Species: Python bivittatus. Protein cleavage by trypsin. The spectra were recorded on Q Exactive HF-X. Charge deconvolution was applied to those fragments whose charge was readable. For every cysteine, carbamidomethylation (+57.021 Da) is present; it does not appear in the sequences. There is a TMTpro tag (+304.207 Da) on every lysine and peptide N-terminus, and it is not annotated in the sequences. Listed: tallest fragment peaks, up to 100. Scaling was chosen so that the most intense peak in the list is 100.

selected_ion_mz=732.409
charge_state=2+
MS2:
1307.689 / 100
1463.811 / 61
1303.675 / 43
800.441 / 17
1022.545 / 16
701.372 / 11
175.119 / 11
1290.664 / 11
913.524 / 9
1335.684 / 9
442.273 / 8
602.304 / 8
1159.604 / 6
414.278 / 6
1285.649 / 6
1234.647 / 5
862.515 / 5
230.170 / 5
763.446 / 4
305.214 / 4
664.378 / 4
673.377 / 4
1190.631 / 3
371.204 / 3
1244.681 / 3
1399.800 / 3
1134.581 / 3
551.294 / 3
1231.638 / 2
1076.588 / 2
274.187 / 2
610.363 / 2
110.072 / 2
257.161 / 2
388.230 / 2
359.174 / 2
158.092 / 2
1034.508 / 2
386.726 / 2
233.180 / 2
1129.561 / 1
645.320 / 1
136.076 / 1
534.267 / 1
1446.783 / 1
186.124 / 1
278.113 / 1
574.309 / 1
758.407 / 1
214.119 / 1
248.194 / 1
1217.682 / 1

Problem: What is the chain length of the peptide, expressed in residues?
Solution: 9 residues.

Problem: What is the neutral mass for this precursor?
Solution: Applying (m/z − 1.00728) × 2 yields 1462.803 Da.

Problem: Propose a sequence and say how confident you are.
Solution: HCVVLYNVR - confident

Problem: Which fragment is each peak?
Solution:
Imm-H 110.072
Imm-Y 136.076
y1-NH3 158.092
y1 175.119
y2-NH3 257.161
y2 274.187
intact tag 305.214
CVV internal 359.174
y3-NH3 371.204
y3 388.230
a1 414.278
b1 442.273
y4-NH3 534.267
y4 551.294
a2 574.309
b2 602.304
y5 664.378
a3 673.377
b3 701.372
y6 763.446
b4 800.441
y7 862.515
b5 913.524
y8 1022.545
b6 1076.588
b7 1190.631
p 1463.811